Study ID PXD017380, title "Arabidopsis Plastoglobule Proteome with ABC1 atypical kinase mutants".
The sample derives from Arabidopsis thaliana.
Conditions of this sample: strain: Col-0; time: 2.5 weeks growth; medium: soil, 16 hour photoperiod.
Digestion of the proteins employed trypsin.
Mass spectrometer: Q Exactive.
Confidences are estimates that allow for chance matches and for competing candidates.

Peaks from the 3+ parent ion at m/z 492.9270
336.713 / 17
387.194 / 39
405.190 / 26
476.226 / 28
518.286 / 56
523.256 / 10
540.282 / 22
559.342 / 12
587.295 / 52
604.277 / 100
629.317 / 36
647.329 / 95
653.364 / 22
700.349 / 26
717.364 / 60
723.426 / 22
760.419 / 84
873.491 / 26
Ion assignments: y3+ +EEK (405.190) | y4+ +L (518.286) | y5+ +E (647.329) | y6+ +L (760.419) | y7+ +I (873.491) | b4+ (476.226) | b5+ +Q (604.277) | b6+ +I (717.364) | y3-H2O+ (387.194) | y5-H2O+ (629.317) | b5-CH4SO+ (540.282) | b6-CH4SO+ (653.364) | b6-NH3+ (700.349)
Suggested sequence: KM[+15.9949]EAQILELEEK
Est. probability: 99%
Lower-ranked matches: none in contention
Molecular formula: C63H109N15O23S | Intensity explained: 85% | Precursor neutral mass: 1475.759 Da